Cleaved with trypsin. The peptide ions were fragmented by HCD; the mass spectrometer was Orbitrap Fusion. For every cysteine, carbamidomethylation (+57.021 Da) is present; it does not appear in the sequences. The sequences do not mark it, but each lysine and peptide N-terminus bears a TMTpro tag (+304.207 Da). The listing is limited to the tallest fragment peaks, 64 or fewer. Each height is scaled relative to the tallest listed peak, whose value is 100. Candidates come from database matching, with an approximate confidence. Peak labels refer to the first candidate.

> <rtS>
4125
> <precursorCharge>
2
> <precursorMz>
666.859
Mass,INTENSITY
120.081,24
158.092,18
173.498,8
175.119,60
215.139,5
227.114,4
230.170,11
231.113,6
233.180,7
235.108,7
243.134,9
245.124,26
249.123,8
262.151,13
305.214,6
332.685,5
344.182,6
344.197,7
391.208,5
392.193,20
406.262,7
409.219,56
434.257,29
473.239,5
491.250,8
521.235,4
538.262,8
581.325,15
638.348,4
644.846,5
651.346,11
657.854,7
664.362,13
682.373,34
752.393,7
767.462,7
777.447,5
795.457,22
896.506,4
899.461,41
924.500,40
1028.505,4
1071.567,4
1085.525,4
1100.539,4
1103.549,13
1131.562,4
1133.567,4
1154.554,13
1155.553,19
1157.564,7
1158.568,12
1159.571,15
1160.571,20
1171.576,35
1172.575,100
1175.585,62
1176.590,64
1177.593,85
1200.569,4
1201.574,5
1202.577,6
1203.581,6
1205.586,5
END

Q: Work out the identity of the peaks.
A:
175.119 y1+ +R
262.151 y2+ +S
409.219 y3+ +F
538.262 y4+ +E
651.346 y5+ +L
752.393 y6+ +T
899.461 y7+ +F
434.257 b1+ +E
581.325 b2+ +F
682.373 b3+ +T
795.457 b4+ +L
924.500 b5+ +E
1071.567 b6+ +F
158.092 y1-NH3+
245.124 y2-NH3+
391.208 y3-H2O+
392.193 y3-NH3+
521.235 y4-NH3+
664.362 b3-H2O+
777.447 b4-H2O+
406.262 a1+
767.462 a4+
896.506 a5+
657.854 prec-H2O++
215.139 int(TL)
231.113 int(FT-H2O)
235.108 int(FS)
243.134 int(LE)
249.123 int(FT)
344.182 int(TLE)
491.250 int(FTLE)
120.081 F immonium
305.214 whole tag

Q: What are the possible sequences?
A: EFTLEFSR
Confidence in the match: confident, 99%

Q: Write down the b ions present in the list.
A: b1, b2, b3, b4, b5 and b6.

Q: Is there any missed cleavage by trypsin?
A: Zero missed sites.

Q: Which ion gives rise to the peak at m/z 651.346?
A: m/z 651.346 is due to y5+, that is, the last 5 residues (LEFSR), charge 1+.